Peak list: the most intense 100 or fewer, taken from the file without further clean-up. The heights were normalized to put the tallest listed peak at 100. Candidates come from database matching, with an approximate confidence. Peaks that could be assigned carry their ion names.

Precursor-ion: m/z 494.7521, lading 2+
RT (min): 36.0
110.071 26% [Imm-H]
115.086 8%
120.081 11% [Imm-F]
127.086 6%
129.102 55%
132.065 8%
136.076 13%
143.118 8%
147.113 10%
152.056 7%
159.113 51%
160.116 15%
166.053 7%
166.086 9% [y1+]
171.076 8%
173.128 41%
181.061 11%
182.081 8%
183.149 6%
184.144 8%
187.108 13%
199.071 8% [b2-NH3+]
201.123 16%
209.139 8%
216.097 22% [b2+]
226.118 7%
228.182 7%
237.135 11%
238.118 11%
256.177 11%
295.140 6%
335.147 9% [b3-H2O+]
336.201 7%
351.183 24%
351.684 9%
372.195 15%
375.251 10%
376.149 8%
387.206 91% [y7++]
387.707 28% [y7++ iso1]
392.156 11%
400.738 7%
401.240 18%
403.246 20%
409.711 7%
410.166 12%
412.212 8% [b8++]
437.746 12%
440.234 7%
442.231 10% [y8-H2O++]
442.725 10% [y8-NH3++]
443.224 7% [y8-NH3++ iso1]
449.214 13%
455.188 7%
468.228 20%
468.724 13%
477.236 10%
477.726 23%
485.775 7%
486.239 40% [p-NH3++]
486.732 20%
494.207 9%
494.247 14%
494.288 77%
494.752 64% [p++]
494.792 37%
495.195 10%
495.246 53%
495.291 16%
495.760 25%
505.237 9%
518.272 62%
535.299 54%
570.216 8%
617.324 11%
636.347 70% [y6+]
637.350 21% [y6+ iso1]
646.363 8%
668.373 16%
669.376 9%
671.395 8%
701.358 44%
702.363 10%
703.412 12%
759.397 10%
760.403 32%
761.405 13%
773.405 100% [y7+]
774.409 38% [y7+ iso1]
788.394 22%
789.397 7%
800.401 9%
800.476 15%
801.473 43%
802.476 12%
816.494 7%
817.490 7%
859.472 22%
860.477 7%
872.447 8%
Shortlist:
  SQHGRISGF	strong
Modifications: none
Chemical formula: C42H65N15O13
Monoisotopic mass: 987.4886 Da
Explained intensity: 30%
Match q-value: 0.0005
Source protein: Sodium-dependent multivitamin transporter (SLC5A6, Q9Y289)
Location: 236-244
Organism: Homo sapiens
Stretches of unproven order: S1-Q2, G4-G8

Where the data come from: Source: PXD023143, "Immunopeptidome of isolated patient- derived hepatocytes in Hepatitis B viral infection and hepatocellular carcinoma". The sample under study is from Homo sapiens. Sample details: extract: HLA-I bound peptides (immunoprecipitation). Prep note: protease digestion skipped. Data were collected with HCD fragmentation on Orbitrap Fusion Lumos.